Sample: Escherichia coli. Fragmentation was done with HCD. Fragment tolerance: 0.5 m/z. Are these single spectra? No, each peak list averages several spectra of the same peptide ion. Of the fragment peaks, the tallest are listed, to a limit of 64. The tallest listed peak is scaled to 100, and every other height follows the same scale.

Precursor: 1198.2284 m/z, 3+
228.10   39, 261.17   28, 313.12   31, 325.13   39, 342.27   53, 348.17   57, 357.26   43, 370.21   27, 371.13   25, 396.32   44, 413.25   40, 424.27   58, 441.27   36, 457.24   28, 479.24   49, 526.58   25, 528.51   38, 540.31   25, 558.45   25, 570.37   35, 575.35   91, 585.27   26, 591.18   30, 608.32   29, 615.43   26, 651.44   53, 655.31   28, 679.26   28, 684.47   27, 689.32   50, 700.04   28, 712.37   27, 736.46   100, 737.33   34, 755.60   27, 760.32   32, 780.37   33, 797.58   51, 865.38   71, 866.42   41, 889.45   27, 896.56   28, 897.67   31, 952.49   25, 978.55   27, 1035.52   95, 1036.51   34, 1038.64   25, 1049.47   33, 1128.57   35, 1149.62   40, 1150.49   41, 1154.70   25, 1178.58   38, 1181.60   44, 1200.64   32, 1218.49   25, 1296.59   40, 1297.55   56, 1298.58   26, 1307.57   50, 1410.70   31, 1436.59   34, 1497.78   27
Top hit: Q[Gln->pyro-Glu]VNVNLELQQSSQNQVDSSTIFN[Deamidated]GIEGAEMSNK
Chance of being right: 95%
Runners-up: none
Formula: C149H238N42O59S; Theoretical neutral mass: 3591.6635 Da; Explained intensity: 41%; Bond coverage: 17 of 32; Order not fixed by the main ion series: Q1-N3, N5-L6, L8-Q10, S11-T20, N32-K33
Ions assigned:
228.10   39 "?", 261.17   28 "y2", 313.12   31 "?", 325.13   39 "b3", 342.27   53 "?", 348.17   57 "y3", 357.26   43 "?", 370.21   27 "?", 371.13   25 "?", 396.32   44 "?", 413.25   40 "?", 424.27   58 "b4", 441.27   36 "?", 457.24   28 "?", 479.24   49 "y4", 526.58   25 "?", 528.51   38 "?", 540.31   25 "?", 558.45   25 "?", 570.37   35 "?", 575.35   91 "?", 585.27   26 "?", 591.18   30 "y5-NH3", 608.32   29 "y5", 615.43   26 "?", 651.44   53 "b6", 655.31   28 "?", 679.26   28 "y6", 684.47   27 "?", 689.32   50 "?", 700.04   28 "?", 712.37   27 "?", 736.46   100 "y7", 737.33   34 "y7 isotope", 755.60   27 "?", 760.32   32 "?", 780.37   33 "b7", 797.58   51 "?", 865.38   71 "y8", 866.42   41 "y8 isotope", 889.45   27 "?", 896.56   28 "?", 897.67   31 "?", 952.49   25 "?", 978.55   27 "y9", 1035.52   95 "y10", 1036.51   34 "y10 isotope", 1038.64   25 "?", 1049.47   33 "?", 1128.57   35 "?", 1149.62   40 "b10", 1150.49   41 "y11", 1154.70   25 "?", 1178.58   38 "?", 1181.60   44 "?", 1200.64   32 "?", 1218.49   25 "?", 1296.59   40 "?", 1297.55   56 "y12", 1298.58   26 "y12 isotope", 1307.57   50 "?", 1410.70   31 "y13", 1436.59   34 "?", 1497.78   27 "?"